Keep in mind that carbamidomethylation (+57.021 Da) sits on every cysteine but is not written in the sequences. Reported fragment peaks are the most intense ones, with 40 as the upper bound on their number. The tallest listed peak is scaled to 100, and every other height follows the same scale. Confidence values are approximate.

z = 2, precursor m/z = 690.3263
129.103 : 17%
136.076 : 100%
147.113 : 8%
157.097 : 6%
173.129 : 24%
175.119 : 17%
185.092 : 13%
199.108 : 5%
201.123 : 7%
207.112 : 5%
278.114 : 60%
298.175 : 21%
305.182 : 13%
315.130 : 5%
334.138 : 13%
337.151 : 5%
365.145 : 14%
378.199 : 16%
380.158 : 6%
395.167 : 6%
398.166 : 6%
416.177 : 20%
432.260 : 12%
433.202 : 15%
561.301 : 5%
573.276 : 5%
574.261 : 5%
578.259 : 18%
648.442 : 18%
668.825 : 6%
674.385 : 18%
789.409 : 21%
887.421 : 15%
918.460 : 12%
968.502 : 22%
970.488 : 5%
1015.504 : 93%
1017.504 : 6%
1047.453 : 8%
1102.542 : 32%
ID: (carb)-AYSPEDLEERK
Assignment confidence: very high
Modifications: carbamylation on the N-terminus
Formula: C58H90N16O23
Error: +1.1 ppm
Matched intensity: 59%
Backbone bonds with an ion: 8 of 10
Taxon: Homo sapiens
Observed mass: 1378.638 Da
Residues whose order the peaks leave open: A1-Y2, E9-R10
Peak labels:
y1 147.113
y3 432.260
y4 561.301
y5 674.385
y6 789.409
y7 918.460
y8 1015.504
y9 1102.542
b2 278.114
b3 365.145
y1-H2O 129.103
a3 337.151
internal SP-CO 157.097
internal SP 185.092
immonium Y 136.076

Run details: The sample under study is from Homo sapiens. Sample details: strain: HEK293T; material: cells; method: Q Exactive, data-dependent MS/MS. Protease for the digest: trypsin. Fragmentation was carried out by HCD.